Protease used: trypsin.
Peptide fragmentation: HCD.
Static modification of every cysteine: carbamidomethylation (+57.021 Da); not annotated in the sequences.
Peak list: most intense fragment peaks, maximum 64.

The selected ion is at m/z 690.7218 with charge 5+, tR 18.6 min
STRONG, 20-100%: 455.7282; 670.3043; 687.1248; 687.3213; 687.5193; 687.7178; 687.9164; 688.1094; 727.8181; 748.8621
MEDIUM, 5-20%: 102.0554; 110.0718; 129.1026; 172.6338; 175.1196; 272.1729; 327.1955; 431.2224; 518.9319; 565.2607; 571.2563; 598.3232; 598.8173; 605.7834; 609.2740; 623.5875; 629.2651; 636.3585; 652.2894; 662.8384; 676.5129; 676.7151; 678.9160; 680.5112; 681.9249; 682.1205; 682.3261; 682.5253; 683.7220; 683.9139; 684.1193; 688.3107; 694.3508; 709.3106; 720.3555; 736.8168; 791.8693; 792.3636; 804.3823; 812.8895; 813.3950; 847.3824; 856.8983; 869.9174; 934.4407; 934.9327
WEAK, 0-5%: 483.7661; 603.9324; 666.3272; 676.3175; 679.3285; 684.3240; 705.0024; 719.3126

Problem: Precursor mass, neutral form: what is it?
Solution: The m/z less the proton mass (1.00728), all multiplied by 5, is 3448.573 Da.

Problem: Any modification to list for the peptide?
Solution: Modifications to report: none.

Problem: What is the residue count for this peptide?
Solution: 29 amino acid residues.

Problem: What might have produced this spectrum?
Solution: QRQPREDGNEEDKENQGDETQGQQPPQRR
Confidence in the match: 99%

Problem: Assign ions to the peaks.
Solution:
| m/z | ion |
|---|---|
| 175.1196 | y1 |
| 327.1955 | y5^2 |
| 483.7661 | y8^2 |
| 598.3232 | y10^2 |
| 662.8384 | y11^2 |
| 720.3555 | y12^2 |
| 748.8621 | y13^2 |
| 812.8895 | y14^2 |
| 869.9174 | y15^2 |
| 934.4407 | y16^2 |
| 847.3824 | y22^3 |
| 455.7282 | b7^2 |
| 605.7834 | b10^2 |
| 670.3043 | b11^2 |
| 727.8181 | b12^2 |
| 791.8693 | b13^2 |
| 571.2563 | b14^3 |
| 609.2740 | b15^3 |
| 709.3106 | b18^3 |
| 636.3585 | y5-17 |
| 804.3823 | y14-17^2 |
| 719.3126 | b12-17^2 |
| 687.1248 | prec-18^5 |
| 687.3213 | prec-17^5 |
| 102.0554 | immonium E |
| 687.5193 | prec-17^5 M+1 |
| 687.7178 | prec-17^5 M+2 |
| 687.9164 | prec-17^5 M+3 |
| 813.3950 | y14^2 M+1 |

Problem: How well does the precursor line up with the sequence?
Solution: Theoretical m/z = 690.7213, thus error = +0.8 ppm.